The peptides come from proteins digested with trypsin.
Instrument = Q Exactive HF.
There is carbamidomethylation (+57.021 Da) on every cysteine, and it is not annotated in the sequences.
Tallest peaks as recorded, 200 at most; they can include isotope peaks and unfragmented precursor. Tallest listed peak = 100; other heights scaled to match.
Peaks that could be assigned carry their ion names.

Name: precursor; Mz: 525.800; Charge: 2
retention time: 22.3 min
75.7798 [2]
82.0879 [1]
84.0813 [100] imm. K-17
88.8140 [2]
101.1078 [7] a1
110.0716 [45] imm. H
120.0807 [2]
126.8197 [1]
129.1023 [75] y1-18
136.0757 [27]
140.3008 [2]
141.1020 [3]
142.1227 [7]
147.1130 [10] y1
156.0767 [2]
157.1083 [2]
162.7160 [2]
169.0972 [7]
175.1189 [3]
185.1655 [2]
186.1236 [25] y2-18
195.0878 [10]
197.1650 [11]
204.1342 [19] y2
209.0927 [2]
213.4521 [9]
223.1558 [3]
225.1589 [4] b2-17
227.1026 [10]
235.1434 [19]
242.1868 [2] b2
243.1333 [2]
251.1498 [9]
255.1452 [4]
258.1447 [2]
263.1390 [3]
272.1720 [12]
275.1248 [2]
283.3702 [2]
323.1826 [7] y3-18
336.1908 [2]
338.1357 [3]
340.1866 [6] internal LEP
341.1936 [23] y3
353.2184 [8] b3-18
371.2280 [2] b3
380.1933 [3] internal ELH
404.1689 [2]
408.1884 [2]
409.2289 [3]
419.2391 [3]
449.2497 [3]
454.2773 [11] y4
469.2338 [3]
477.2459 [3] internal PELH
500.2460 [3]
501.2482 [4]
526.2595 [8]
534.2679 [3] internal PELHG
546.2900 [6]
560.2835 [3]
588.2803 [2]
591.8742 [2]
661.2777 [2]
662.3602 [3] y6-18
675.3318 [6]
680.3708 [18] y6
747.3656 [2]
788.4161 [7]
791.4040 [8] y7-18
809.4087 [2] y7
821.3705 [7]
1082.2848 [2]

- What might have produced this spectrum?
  {"KLEPELHGK": "99%"}

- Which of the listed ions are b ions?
  b2 and b3.

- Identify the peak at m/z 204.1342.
  The ion y2 gives the peak at m/z 204.1342; it corresponds to the last 2 residues (GK), charge 1+.